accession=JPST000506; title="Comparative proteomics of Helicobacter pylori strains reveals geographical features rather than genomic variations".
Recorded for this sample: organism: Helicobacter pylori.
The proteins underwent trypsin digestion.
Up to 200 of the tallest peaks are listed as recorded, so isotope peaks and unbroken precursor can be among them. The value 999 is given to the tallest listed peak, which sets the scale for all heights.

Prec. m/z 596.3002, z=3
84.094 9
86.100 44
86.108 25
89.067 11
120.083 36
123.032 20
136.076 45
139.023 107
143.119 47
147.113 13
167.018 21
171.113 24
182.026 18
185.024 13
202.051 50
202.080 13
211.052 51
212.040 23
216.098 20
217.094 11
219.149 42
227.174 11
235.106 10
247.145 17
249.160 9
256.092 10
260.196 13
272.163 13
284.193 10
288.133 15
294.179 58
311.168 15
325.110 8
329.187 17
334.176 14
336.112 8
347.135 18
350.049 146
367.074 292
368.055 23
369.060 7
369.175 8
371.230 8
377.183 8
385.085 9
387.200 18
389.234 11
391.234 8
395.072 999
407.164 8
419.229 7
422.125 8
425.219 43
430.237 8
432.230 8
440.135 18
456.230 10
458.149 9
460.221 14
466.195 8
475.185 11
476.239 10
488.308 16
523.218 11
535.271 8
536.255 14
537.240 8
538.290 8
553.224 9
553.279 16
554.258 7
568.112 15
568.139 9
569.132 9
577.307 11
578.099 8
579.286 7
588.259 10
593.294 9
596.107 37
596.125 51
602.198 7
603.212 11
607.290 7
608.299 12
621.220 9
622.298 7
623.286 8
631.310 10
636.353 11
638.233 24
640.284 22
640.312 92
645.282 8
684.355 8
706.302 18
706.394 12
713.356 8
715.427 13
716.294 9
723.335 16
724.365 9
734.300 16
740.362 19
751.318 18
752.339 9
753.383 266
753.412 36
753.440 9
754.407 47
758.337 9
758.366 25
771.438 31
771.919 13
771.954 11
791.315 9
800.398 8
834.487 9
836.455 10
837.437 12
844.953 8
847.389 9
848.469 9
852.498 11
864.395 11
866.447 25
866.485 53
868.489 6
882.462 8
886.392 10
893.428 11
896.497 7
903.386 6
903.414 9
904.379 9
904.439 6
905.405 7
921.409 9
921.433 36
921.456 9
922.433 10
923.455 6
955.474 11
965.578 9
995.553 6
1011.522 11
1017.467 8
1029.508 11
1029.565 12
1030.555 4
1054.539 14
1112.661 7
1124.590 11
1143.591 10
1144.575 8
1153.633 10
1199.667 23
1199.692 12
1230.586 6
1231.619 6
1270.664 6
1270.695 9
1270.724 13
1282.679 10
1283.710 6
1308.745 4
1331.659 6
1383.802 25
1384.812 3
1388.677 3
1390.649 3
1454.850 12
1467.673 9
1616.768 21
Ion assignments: 147.113 -> y1, 294.179 -> y2, 425.219 -> y3, 553.279 -> y4, 640.312 -> y5, 753.383 -> y6, 866.485 -> y7, 1143.591 -> y9, 1331.659 -> y11, 1388.677 -> y12, 171.113 -> b2, 284.193 -> b3, 535.271 -> y4-18, 536.255 -> y4-17, 622.298 -> y5-18, 623.286 -> y5-17, 848.469 -> y7-18, 1011.522 -> y8-18, 607.290 -> y10-17^2+, 538.290 -> b6-18, 740.362 -> b8-17, 903.414 -> b9-17, 143.119 -> a2, 347.135 -> int(SQM), 460.221 -> int(LSQM), 466.195 -> int(TSNY), 120.083 -> imm(F), 136.076 -> imm(Y)
Assignment: GILNGTSNYILSQMFK as its M+1 isotope
Confidence: 90%
Calculated monoisotopic mass: 1784.9131 Da
Intensity explained: 20%
Neutral mass: 1785.879 Da (M+1 peak)
Order not fixed by the main ion series: G1-I2, T6-S7, N8-Y9